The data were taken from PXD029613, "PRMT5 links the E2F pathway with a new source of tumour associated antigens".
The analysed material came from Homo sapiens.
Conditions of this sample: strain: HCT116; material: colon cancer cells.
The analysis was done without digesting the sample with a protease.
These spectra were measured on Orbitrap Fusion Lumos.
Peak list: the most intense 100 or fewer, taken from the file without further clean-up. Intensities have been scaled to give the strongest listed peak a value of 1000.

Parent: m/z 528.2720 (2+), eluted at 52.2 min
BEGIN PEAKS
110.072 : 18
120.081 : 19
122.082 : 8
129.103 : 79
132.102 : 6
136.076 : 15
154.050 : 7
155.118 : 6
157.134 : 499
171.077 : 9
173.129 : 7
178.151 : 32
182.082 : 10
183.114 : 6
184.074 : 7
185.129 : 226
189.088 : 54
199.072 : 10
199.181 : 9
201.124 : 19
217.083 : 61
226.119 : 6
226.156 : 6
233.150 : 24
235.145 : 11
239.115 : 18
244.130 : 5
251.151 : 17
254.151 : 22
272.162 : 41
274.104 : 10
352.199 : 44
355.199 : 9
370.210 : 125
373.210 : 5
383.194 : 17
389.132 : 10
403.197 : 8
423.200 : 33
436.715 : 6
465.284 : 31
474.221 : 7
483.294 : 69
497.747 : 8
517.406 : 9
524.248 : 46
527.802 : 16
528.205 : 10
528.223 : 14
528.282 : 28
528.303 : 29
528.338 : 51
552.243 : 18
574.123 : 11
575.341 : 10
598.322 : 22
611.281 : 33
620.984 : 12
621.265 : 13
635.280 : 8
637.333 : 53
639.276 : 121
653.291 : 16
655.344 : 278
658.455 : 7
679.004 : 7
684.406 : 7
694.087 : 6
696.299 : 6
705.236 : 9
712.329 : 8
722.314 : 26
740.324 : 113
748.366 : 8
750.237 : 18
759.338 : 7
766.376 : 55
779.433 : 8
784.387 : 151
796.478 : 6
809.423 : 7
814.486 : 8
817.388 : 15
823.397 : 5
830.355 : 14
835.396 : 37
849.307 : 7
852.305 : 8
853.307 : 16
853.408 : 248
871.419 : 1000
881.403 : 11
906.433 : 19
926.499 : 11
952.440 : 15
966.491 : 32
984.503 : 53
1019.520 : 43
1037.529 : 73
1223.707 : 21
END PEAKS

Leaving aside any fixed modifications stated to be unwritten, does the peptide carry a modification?
No modification to report.

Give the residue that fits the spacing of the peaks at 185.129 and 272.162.
Observed difference: 87.033. Matching residue: serine (S). Residue mass: 87.032.

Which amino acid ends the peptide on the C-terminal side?
L/I, that is, leucine or isoleucine.

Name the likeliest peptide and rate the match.
* ALSEGDIHTL	secure

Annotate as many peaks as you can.
132.102 is y1 +L, 233.150 is y2 +T, 370.210 is y3 +H, 483.294 is y4 +I, 598.322 is y5 +D, 655.344 is y6 +G, 784.387 is y7 +E, 871.419 is y8 +S, 984.503 is y9 +L, 185.129 is b2 +AL, 272.162 is b3 +S, 823.397 is b8, 352.199 is y3-H2O, 465.284 is y4-H2O, 637.333 is y6-H2O, 766.376 is y7-H2O, 853.408 is y8-H2O, 966.491 is y9-H2O, 254.151 is b3-H2O, 383.194 is b4-H2O, 403.197 is b8-H2O++, 906.433 is b9-H2O, 157.134 is a2, 173.129 is int LS-CO, 183.114 is int LS-H2O, 189.088 is int SE-CO, 199.072 is int SE-H2O, 201.124 is int LS, 217.083 is int SE, 239.115 is int HT, 251.151 is int IH, 274.104 is int SEG, 389.132 is int SEGD, 423.200 is int GDIH, 110.072 is imm. H

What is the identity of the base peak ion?
The peak at m/z 871.419 comes from y8, that is, the last 8 residues (SEGDIHTL), charge 1+.

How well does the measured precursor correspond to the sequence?
The m/z calculates to 528.2720, so the error is 0.0 ppm.

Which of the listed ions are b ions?
b2, b3 and b8.

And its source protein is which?
Integrin alpha-V (ITGAV, P06756), residues 893 to 902.